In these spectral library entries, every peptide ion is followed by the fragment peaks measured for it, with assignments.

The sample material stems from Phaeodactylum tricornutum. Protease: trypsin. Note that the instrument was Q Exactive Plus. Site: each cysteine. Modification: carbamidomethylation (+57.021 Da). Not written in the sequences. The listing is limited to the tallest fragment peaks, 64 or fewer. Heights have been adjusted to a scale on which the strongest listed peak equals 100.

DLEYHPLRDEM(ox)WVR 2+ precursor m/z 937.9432
129.101,4; 136.074,3 imm. Y; 157.131,1; 158.091,1 y1-17; 175.118,18 y1; 199.153,4; 201.121,3 a2; 215.136,1
229.116,4 b2; 243.144,1; 244.186,3; 258.166,1; 262.199,7; 301.125,1; 358.159,5 b3; 420.220,4
438.230,39; 443.233,1 y3-17; 452.282,4; 543.305,5; 564.259,3; 582.270,3; 600.281,25; 630.280,4 a5
637.314,1; 646.331,1; 658.278,4 b5; 672.342,8 y5-64; 694.454,3; 727.364,8 y11-64^2; 736.334,3 y5; 759.365,3 y11^2
759.856,3; 762.336,5; 776.352,1; 787.364,1 y6-64; 848.427,15 y13-64^2; 863.415,3; 875.927,1; 876.435,4
880.424,4 y13^2; 880.925,6 y13^2+i; 885.447,4; 894.434,1; 896.926,1; 897.432,9; 905.941,100 precursor-64^2; 928.939,3 precursor-18^2
929.430,7 precursor-17^2; 1033.472,1; 1093.562,1; 1136.571,9; 1139.544,8 b9; 1140.533,4; 1200.570,3 y9-17; 1202.583,2
1204.573,1; 1240.574,3; 1268.587,3 b10; 1317.630,2; 1318.642,4; 1483.686,6; 1608.757,1; 1636.754,3
Chance of being right: 99%

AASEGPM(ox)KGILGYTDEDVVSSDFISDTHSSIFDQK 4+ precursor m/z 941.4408
258.143,57 y2-17; 275.170,53 y2; 290.096,24 int SSD; 341.145,19 b4-18; 360.102,21 int DED; 390.200,20 y3; 437.166,28 int GYTD; 459.170,13 int DEDV
461.151,31 int TDED; 537.264,34 y4; 632.799,10 y11^2; 713.402,27; 737.382,11 y6; 763.366,21; 788.357,12 b8; 824.407,47 y7
845.380,25 b9; 863.904,20 y15^2; 876.415,11; 894.460,22 b10-64; 907.413,64 y16^2; 919.825,33; 929.474,13; 930.467,22 a10
932.425,22; 956.956,37 y17^2; 957.444,50; 958.466,69 b10; 961.476,33 y8; 990.431,31; 1006.487,11 y18^2; 1007.520,25
1046.504,12; 1060.547,12; 1062.525,49 y9; 1064.515,26; 1065.496,11; 1071.544,51 b11; 1084.516,21; 1086.535,13
1089.538,11; 1092.510,25; 1128.553,40 b12; 1129.570,24; 1149.106,23; 1149.593,20; 1176.559,11; 1177.548,31 y10
1184.581,10; 1186.028,11 y21^2; 1205.603,12; 1207.615,11; 1247.579,22; 1250.577,12; 1261.559,21; 1264.578,100 y11
1266.605,11; 1291.632,24 b13; 1324.598,12; 1377.654,35 y12; 1524.742,24 y13; 1639.761,11 y14; 1813.805,25 y16; 1814.828,34
Chance of being right: 99%

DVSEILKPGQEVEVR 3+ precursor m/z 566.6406
120.081,17; 126.055,2; 127.086,9; 129.102,57; 130.086,2; 136.075,9; 141.102,3; 142.086,8
143.117,4; 147.113,3; 154.049,2; 157.133,3; 159.091,2; 169.097,8; 170.080,2; 171.076,2
173.128,4; 175.118,9 y1; 185.128,3; 187.107,100 a2; 189.086,9 int SE-28; 197.127,2; 199.071,2 int SE-18; 199.180,4
200.139,2; 201.123,4; 215.102,18 b2; 215.136,4 int EI-28; 217.081,30 int SE; 242.185,13 int LK; 243.133,4 int EI; 274.186,13 y2
283.139,3 int PGQ; 284.123,4 b3-18; 302.134,3 b3; 302.170,3; 312.154,3 int SEI-18; 330.164,26 int SEI; 403.228,2 y3; 412.182,2 int PGQE
413.166,4 b4-18; 438.749,2; 443.247,2 int SEIL; 457.239,13 y8^2; 502.298,6 y4; 521.286,13 y9^2; 577.825,3 y10^2; 609.333,2
631.340,4 y5; 634.366,2 y11^2; 640.289,2 int PGQEVE; 708.401,2; 742.406,8 y13^2; 759.400,2 y6; 768.389,2; 779.436,2
788.360,2; 816.417,9 y7; 817.431,3; 876.498,2; 896.444,4 y8-17; 913.470,99 y8; 1041.566,9 y9; 1154.649,5 y10
Chance of being right: 99%

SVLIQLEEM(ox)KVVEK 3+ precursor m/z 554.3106
120.080,14; 129.101,22 y1-18; 130.085,10 y1-17; 131.117,4; 136.075,15; 143.117,4; 144.101,12; 147.112,13 y1
159.090,3; 159.112,100 a2; 173.127,3; 175.118,8; 185.163,7 int VL-28; 187.106,33 b2; 193.096,3; 197.127,7
199.179,27 int LI-28; 200.138,3; 201.122,8 int VE-28; 213.158,5 int VL; 214.118,3; 214.153,7 int IQ-28; 215.138,4; 225.122,5
227.174,8 int LI; 229.116,3 int VE; 240.133,4; 242.148,13 int IQ; 258.143,10 y2-18; 276.155,7 y2; 300.190,8 b3; 355.232,11 int LIQ
375.221,8 y3; 454.226,3; 460.225,3; 469.232,7; 474.288,4 y4; 495.250,3 y8-18^2; 504.251,3 y8^2; 560.795,3 y9^2
583.821,6; 584.313,11; 600.331,4; 602.386,4 y5; 615.819,10 y10-18^2; 616.315,16 y10-17^2; 624.824,3 y10^2; 681.367,4 y11^2
685.425,3 y6-64; 696.367,4; 737.911,3 y12^2; 749.419,2 y6; 814.464,4 y7-64; 840.404,6; 878.458,4 y7; 894.466,3
937.453,5; 943.503,6 y8-64; 1007.501,7 y8; 1056.589,7 y9-64; 1120.585,7 y9; 1167.620,3; 1184.641,3 y10-64; 1231.628,3
Chance of being right: 99%